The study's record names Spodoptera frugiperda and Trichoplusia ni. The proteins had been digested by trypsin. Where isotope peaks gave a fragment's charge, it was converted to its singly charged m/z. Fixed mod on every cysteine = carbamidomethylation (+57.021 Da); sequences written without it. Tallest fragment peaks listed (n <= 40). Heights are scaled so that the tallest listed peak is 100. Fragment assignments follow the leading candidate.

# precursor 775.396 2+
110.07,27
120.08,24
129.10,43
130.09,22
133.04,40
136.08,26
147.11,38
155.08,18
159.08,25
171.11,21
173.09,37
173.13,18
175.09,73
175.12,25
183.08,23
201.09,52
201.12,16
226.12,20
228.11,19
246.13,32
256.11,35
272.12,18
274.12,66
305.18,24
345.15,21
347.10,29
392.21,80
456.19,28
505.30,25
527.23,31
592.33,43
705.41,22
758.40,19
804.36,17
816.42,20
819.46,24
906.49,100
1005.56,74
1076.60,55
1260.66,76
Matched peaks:
* 147.11 = y1 +K
* 305.18 = y3 +GT
* 392.21 = y4 +S
* 505.30 = y5 +I
* 592.33 = y6 +S
* 705.41 = y7 +L
* 819.46 = y8 +N
* 906.49 = y9 +S
* 1005.56 = y10 +V
* 1076.60 = y11 +A
* 201.09 = b2 +EA
* 272.12 = b3 +A
* 129.10 = y1-H2O
* 130.09 = y1-NH3
* 1260.66 = y12-H2O
* 183.08 = b2-H2O
* 456.19 = b4-H2O
* 527.23 = b5-H2O
* 173.09 = a2
* 159.08 = GT internal
* 171.11 = AV internal
* 173.13 = LS-CO internal
* 201.12 = LS internal
* 246.13 = AW[Oxidation]-CO internal
* 274.12 = AW[Oxidation] internal
* 345.15 = AAW[Oxidation] internal
Top candidate: EAAW[Oxidation]AVSNLSISGTK
P(correct): 0.90
Modified residues: oxidation on W4
Molecular formula: C67H108N18O24
Calculated mass: 1548.7784 Da
Share of listed intensity explained: 72%
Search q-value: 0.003
Precursor neutral mass: 1548.777 Da